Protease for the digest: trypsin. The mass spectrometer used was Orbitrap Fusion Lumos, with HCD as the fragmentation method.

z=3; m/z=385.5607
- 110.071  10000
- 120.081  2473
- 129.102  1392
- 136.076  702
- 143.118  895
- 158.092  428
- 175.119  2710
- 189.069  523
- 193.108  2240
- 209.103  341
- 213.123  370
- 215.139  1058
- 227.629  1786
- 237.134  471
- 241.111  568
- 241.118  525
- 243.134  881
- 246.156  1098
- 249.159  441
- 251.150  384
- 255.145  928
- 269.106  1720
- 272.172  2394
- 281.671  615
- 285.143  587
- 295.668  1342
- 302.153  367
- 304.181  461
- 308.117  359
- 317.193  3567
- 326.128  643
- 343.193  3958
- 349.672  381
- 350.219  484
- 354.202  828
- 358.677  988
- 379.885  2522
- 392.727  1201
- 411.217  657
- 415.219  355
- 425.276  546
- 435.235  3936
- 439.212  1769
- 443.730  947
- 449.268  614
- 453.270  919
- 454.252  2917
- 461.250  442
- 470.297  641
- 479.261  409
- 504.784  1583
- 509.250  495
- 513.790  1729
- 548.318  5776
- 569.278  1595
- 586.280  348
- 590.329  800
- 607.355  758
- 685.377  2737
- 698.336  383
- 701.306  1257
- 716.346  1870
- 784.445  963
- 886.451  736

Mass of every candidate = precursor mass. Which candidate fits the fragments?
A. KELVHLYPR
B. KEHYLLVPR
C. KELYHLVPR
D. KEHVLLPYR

A; KELVHLYPR.

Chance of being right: 99%
Assignments: [(110.07, "imm H"), (136.08, "imm Y"), (158.09, "y1-NH3"), (175.12, "y1"), (215.14, "int. EL-CO"), (237.13, "int. VH"), (241.12, "b2-NH3"), (243.13, "int. EL"), (251.15, "int. HL"), (255.15, "y2-NH3"), (272.17, "y2"), (295.67, "b5-NH3²⁺"), (304.18, "b5²⁺"), (343.19, "y5²⁺"), (350.22, "int. LVH"), (354.20, "b3-NH3"), (379.89, "precursor-NH3³⁺"), (392.73, "y6²⁺"), (435.24, "y3"), (449.27, "y7²⁺"), (453.27, "b4-NH3"), (470.30, "b4"), (479.26, "int. ELVH"), (504.78, "y8-H2O²⁺"), (513.79, "y8²⁺"), (548.32, "y4"), (590.33, "b5-NH3"), (607.36, "b5"), (685.38, "y5"), (784.45, "y6")]
Probable second peptide in the scan: HMGLFDHAAR (3+, m/z 385.52): y2 246.16, b2 269.11, y3 317.19, b3 326.13, b4 439.21, y4 454.25, y5 569.28, b5 586.28, b6 701.31, y6 716.35, y8 886.45